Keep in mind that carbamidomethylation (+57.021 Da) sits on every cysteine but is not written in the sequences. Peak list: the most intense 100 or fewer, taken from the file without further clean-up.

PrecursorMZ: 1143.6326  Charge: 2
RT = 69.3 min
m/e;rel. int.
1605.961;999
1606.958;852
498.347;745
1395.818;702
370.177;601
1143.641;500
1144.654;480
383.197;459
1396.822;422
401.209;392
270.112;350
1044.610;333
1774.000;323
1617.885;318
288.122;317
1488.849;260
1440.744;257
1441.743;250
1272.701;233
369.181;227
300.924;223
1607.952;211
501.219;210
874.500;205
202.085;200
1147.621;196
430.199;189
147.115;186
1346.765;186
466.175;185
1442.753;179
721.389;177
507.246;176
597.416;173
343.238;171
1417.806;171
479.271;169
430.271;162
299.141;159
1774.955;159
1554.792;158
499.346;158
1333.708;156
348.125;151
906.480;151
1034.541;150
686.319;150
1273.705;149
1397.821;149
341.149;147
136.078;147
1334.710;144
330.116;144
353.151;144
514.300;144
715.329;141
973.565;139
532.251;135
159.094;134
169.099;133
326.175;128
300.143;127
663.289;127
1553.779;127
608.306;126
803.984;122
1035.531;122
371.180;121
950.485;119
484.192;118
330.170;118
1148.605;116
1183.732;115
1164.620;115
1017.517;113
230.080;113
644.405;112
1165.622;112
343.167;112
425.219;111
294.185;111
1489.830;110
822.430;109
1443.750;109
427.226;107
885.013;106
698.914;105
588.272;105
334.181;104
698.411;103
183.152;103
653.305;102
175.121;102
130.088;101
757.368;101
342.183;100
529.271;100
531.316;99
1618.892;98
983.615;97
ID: MSELGYPLPDLSSWLVPLIR
Probability: 99%
Runners-up: none found
PTMs: none
Monoisotopic mass: 2285.2130 Da
Precursor error: +16.5 ppm
Intensity explained: 31%
Cleavages seen: 9 of 19
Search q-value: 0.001
Observed mass: 2285.251 Da
Residues whose order the peaks leave open: M1-E3, L4-G5, P7-L8, P9-D10, L11-S12, S13-L15, P17-I19
Matched peaks: 136.078 immonium Y, 159.094 immonium W, 175.121 y1+, 326.175 internal LPD, 330.116 b3-H2O+, 330.170 internal SEL, 334.181 internal LGY, 348.125 b3+, 498.347 y4+, 499.346 y4+ isotope, 597.416 y5+, 663.289 b6-H2O+, 686.319 internal PDLSSW, 698.411 y12++, 698.914 y12++ isotope, 885.013 y15++, 983.615 y8+, 1183.732 y10+, 1395.818 y12+, 1396.822 y12+ isotope, 1397.821 y12+ 2nd isotope, 1605.961 y14+, 1606.958 y14+ isotope, 1607.952 y14+ 2nd isotope

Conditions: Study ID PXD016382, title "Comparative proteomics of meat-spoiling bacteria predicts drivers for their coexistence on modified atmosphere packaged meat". Conditions of this sample: material: bacterial cells; medium: meat simulation medium; time: exponential growth phase. Proteolytic enzyme: trypsin. The instrument in this experiment was Q Exactive HF-X; ions were fragmented by HCD.